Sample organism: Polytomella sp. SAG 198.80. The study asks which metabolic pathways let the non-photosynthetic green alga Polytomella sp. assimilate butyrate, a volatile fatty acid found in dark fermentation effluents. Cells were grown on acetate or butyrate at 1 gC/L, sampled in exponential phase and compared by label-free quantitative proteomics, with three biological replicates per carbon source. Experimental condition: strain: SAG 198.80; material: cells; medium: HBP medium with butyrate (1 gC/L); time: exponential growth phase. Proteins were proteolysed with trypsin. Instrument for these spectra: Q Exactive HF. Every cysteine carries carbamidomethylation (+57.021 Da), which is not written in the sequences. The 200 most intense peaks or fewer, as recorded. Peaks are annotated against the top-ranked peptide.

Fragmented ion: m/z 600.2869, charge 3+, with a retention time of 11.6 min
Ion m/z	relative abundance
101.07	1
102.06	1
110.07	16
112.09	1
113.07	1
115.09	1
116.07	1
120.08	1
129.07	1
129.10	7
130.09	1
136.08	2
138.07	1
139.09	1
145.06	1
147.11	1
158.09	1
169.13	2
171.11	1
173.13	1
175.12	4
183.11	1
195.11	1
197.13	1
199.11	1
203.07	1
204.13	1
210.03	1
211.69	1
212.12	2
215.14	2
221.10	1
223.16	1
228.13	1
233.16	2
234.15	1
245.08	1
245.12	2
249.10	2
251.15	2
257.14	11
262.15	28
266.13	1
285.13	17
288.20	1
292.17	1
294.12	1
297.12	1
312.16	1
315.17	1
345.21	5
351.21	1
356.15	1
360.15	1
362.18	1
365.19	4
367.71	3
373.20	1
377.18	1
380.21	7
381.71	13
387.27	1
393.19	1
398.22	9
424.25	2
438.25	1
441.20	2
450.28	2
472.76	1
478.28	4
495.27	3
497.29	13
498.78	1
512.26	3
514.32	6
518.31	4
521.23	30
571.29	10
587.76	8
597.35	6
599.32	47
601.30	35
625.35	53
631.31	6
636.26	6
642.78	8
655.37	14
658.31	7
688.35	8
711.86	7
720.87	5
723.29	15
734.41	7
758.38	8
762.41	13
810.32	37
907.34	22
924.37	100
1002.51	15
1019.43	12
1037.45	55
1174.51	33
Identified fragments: 101.07 is immonium Q, 110.07 is immonium H, 112.09 is immonium R-NH3, 120.08 is immonium F, 145.06 is internal GS, 158.09 is y1-NH3, 175.12 is y1, 203.07 is internal SD, 223.16 is internal HL-CO, 228.13 is internal VQ, 245.12 is y2-NH3, 251.15 is internal HL, 257.14 is a2, 262.15 is y2, 266.13 is internal QH, 285.13 is b2, 315.17 is internal LNS, 360.15 is y3-NH3, 365.19 is internal VQH, 377.18 is y3, 380.21 is b3-H2O, 381.71 is b6²⁺, 398.22 is b3, 438.25 is b7²⁺, 478.28 is internal IVQH, 495.27 is b8²⁺, 497.29 is b4, 521.23 is y5, 587.76 is y11²⁺, 597.35 is a5, 625.35 is b5, 636.26 is y6, 642.78 is y12-H2O²⁺, 723.29 is y7, 734.41 is a6, 762.41 is b6, 810.32 is y8, 907.34 is y9-NH3, 924.37 is y9, 1019.43 is y10-H2O, 1037.45 is y10, 1174.51 is y11
ID: HFIVQHLNSSDGSDSR [high]
Calculated mass: 1797.8394 Da; Cleavages seen: 13 of 15; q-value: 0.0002